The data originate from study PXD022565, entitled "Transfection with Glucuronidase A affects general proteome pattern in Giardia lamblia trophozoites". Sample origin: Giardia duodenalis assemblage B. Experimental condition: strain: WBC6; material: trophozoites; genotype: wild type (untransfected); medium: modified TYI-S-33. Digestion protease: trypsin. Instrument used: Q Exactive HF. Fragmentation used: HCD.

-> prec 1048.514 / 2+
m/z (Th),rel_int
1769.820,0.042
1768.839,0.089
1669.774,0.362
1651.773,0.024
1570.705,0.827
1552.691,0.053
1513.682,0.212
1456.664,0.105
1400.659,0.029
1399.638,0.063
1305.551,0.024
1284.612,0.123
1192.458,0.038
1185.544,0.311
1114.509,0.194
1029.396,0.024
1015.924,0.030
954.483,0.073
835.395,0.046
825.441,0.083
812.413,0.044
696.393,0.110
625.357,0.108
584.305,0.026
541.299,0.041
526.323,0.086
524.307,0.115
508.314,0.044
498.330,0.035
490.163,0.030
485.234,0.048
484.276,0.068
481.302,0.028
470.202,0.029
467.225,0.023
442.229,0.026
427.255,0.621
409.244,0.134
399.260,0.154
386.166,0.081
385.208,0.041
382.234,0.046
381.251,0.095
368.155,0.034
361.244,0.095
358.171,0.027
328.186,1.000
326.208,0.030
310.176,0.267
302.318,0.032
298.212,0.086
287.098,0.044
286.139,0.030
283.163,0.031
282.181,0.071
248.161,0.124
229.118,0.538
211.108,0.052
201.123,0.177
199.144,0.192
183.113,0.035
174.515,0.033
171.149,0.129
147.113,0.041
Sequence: EVVVVGGGDVAC(+57.02)EEATYLTK (near certain)
Mods: carbamidomethylation on C12; Formula: C90H146N22O33S; Neutral mass: 2095.013 Da
What each peak is: 147.113 y1, 171.149 internal VV-CO, 199.144 internal VV, 201.123 a2, 211.108 b2-H2O, 229.118 b2, 248.161 y2, 286.139 internal DVA, 287.098 internal GGGD, 298.212 internal VVV, 310.176 b3-H2O, 328.186 b3, 361.244 y3, 399.260 a4, 409.244 b4-H2O, 427.255 b4, 490.163 internal AC(+57.02)EE, 498.330 a5, 508.314 b5-H2O, 524.307 y4, 526.323 b5, 625.357 y5, 696.393 y6, 812.413 b9, 825.441 y7, 835.395 y16++, 954.483 y8, 1114.509 y9, 1185.544 y10, 1284.612 y11, 1399.638 y12, 1456.664 y13, 1513.682 y14, 1552.691 y15-H2O, 1570.705 y15, 1651.773 y16-H2O, 1669.774 y16, 1768.839 y17